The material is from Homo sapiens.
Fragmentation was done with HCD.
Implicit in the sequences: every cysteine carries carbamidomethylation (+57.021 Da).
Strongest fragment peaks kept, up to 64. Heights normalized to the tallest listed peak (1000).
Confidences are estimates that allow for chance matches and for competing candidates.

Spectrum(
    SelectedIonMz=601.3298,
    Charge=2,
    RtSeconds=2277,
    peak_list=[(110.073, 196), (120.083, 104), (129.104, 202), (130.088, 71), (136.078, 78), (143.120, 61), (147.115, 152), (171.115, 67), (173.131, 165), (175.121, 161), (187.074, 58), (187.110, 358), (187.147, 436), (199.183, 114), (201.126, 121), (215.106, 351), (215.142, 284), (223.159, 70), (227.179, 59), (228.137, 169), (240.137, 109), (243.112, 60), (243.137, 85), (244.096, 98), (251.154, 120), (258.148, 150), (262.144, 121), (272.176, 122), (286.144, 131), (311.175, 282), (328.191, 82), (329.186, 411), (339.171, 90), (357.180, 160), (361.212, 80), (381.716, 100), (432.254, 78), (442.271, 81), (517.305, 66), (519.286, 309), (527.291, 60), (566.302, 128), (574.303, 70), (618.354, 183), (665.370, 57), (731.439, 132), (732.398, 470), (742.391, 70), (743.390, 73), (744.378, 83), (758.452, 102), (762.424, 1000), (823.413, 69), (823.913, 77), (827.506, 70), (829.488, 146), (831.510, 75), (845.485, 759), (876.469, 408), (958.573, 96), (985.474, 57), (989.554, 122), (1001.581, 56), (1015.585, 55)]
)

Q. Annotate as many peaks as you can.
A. 129.104 y1-H2O, 130.088 y1-NH3, 147.115 y1, 187.074 b2, 240.137 internal VSA-H2O, 244.096 b3, 258.148 internal VSA, 262.144 y2, 286.144 internal N[+0.9840]GI, 329.186 a4, 339.171 b4-H2O, 357.180 b4, 361.212 y3, 432.254 y4, 519.286 y5, 566.302 b6-H2O, 618.354 y6, 665.370 b7-H2O, 732.398 y7, 845.485 y8, 958.573 y9, 1015.585 y10

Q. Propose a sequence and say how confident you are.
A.
#1 AN[+0.9840]GILNVSAVDK	near certain

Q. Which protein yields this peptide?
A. Heat shock cognate 71 kDa protein (HSPA8, P11142), residues 482 to 493.

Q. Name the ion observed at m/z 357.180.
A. Peak at m/z 357.180, assigned b4: the first 4 residues (ANGI), charge 1+.